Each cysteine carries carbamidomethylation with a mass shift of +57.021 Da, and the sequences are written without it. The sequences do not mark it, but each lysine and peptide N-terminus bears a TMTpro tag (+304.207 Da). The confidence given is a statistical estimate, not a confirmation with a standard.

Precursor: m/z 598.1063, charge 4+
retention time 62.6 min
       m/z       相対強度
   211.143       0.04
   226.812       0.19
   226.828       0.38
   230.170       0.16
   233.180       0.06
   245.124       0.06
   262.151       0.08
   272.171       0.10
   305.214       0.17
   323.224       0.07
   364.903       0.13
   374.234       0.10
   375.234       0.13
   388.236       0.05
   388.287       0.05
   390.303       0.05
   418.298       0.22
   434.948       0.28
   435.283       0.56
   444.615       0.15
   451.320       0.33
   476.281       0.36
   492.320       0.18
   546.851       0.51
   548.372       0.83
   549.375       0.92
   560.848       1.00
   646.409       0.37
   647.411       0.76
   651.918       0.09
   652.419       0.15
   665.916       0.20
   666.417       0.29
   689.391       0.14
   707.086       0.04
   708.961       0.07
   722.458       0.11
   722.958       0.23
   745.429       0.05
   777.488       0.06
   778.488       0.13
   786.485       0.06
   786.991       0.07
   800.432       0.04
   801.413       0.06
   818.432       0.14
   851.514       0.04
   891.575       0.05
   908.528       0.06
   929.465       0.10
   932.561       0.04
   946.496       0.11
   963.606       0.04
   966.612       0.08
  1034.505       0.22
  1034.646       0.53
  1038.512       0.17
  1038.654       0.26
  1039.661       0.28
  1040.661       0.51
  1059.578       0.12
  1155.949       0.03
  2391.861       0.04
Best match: LVVRPNHPLLQENVTLSR
Conf.: 0.99
Formula: C100[13C]7H182N30[15N]2O29 | Calculated monoisotopic mass: 2388.3926 Da | Precursor mass error: +1.5 ppm | Intensity explained: 31% | Stretches of unproven order: V2-N6, P8-L9, N13-V14, S17-R18
Annotation:
245.124 → y2-NH3+
262.151 → y2+
305.214 → whole tag
374.234 → b7+++
375.234 → y3+
390.303 → a1+
418.298 → b1+
476.281 → y4+
492.320 → b6++
560.848 → b7++
665.916 → b9++
666.417 → b9++ isotope
689.391 → y6+
722.458 → b10++
777.488 → b11-H2O++
786.485 → b11++
786.991 → b11++ isotope
800.432 → y7-H2O+
801.413 → y7-NH3+
818.432 → y7+
929.465 → y8-NH3+
946.496 → y8+
966.612 → b6-NH3+
1059.578 → y9+

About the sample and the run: The digestion used trypsin. MS instrument: Orbitrap Fusion Lumos.